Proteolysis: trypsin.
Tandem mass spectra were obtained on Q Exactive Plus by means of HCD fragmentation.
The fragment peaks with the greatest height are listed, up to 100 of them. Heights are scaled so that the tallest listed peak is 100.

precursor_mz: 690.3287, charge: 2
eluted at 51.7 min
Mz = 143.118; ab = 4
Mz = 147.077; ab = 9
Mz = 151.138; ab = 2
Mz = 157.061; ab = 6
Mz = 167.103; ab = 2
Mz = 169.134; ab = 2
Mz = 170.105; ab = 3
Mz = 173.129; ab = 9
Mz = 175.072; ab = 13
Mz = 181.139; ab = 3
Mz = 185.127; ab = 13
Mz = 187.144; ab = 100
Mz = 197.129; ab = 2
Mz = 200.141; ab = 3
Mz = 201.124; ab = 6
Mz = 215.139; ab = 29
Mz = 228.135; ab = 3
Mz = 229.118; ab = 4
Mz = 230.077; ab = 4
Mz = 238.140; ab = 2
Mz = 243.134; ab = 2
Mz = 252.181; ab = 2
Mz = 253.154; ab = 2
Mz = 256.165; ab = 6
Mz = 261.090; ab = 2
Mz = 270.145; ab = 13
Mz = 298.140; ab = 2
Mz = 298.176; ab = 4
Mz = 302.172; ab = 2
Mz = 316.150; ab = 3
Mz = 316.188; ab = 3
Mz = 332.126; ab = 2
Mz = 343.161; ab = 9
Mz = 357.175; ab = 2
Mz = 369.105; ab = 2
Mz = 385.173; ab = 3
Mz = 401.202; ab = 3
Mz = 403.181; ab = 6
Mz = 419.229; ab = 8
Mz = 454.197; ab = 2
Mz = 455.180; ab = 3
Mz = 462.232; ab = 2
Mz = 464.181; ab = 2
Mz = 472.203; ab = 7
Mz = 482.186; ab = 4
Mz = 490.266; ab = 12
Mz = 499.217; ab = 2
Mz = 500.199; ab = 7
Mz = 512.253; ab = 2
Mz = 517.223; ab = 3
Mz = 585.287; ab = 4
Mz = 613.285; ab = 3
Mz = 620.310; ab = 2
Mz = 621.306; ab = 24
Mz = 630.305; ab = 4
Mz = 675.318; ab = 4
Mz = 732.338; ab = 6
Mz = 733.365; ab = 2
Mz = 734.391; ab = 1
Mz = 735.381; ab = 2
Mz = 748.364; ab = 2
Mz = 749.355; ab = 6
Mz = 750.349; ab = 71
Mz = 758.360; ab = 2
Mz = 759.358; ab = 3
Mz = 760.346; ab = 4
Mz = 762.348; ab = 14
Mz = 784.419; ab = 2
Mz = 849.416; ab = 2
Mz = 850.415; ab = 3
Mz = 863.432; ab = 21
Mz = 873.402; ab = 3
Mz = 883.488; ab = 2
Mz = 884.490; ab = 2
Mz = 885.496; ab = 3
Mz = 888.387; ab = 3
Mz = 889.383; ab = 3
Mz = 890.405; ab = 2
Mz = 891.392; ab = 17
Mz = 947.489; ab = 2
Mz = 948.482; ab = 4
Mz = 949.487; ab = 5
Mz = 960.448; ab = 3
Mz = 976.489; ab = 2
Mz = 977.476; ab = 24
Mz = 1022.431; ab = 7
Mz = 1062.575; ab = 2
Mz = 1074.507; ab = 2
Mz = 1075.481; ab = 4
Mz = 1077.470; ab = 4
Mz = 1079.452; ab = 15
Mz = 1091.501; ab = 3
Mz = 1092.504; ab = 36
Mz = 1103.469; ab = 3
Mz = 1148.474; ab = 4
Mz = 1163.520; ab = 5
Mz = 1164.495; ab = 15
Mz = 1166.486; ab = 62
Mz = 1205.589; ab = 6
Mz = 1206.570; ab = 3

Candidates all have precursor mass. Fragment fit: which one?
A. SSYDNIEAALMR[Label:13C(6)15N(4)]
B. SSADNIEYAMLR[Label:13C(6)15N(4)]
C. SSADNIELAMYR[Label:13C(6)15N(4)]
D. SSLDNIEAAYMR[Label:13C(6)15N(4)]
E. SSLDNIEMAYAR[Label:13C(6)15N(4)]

Candidate E.

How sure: 99%
Matched peaks:
147.077: a_2
157.061: b_2-H2O
173.129: SL-CO internal
175.072: b_2
185.127: y_1
200.141: NI-CO internal
201.124: SL internal
215.139: IE-CO internal
228.135: NI internal
229.118: LD internal
230.077: DN internal
243.134: IE internal
256.165: y_2
261.090: EM internal
270.145: b_3-H2O
298.140: SLD-H2O internal
316.150: SLD internal
332.126: EMA internal
343.161: LDN internal
357.175: NIE internal
385.173: b_4-H2O
403.181: b_4
419.229: y_3
472.203: DNIE internal
490.266: y_4
499.217: b_5-H2O
500.199: b_5-NH3
517.223: b_5
613.285: b_6-NH3
621.306: y_5
630.305: b_6
732.338: y_6-H2O
750.349: y_6
759.358: b_7
863.432: y_7
960.448: y_8-NH3
977.476: y_8
1075.481: y_9-NH3
1092.504: y_9
1205.589: y_10